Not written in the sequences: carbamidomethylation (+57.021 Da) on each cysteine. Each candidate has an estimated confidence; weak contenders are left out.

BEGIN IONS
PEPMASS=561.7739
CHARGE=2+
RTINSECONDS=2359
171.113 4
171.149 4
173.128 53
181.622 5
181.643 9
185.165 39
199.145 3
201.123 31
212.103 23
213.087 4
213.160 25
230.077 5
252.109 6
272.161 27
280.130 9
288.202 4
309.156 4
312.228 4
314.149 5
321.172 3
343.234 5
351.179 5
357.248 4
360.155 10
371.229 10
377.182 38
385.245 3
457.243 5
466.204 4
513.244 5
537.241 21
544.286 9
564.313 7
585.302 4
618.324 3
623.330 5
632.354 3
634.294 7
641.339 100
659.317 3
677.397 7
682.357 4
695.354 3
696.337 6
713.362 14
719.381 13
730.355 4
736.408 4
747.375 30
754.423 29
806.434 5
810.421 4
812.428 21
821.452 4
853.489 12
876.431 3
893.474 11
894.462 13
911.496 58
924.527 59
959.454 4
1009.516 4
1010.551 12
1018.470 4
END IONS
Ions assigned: 288.202 = y2 +LR, 564.313 = y4 +FE, 677.397 = y5 +L, 806.434 = y6 +E, 893.474 = y7 +S, 230.077 = b2 +ND
Assignment: NDSELFELR
Estimated confidence: good
Mods: none
Calculated monoisotopic mass: 1121.5353 Da
Mass error: -1.8 ppm
Explained intensity: 5%
Bond coverage: 5 of 8
From protein: Flavin carrier protein 2 (FLC2, P39719)
Location: 641-649
Measured neutral mass: 1121.533 Da
Residues whose order the peaks leave open: N1-D2, F6-E7, L8-R9

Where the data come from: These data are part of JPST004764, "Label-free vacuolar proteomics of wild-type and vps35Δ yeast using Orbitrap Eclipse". The biological source of the sample is Saccharomyces cerevisiae. Sample conditions: strain: BY4741; material: isolated vacuoles; genotype: vps35 deletion; time: stationary phase. The protein sample was treated with trypsin for digestion. Fragment spectra were generated by HCD and measured on Orbitrap Eclipse.